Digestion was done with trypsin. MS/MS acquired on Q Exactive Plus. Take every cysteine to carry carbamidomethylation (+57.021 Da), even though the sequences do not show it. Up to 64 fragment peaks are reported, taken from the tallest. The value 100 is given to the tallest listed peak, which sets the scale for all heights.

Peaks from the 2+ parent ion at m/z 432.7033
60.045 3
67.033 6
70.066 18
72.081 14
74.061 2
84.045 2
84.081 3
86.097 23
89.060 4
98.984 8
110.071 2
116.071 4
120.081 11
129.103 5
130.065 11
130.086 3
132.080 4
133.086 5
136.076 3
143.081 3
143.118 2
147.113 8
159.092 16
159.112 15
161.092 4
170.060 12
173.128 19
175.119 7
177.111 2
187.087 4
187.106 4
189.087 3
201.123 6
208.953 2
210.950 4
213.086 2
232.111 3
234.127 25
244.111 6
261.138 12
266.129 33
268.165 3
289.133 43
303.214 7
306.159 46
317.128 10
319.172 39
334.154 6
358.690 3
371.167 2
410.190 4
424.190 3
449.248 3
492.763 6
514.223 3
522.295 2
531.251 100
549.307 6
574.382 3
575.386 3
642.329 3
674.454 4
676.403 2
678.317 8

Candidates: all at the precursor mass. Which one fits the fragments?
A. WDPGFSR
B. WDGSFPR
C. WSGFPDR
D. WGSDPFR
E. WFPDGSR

It is E, WFPDGSR.

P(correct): 0.90
Peak annotations: y_1 +R = 175.119; y_3 +GS = 319.172; y_5 +PD = 531.251; y_5^2+ = 266.129; y_6 +F = 678.317; b_2 +WF = 334.154; y_5-NH3 = 514.223; a_2 = 306.159; p-NH3^2+ = 424.190; internal PD = 213.086; imm S = 60.045; imm P = 70.066; imm F = 120.081; imm W = 159.092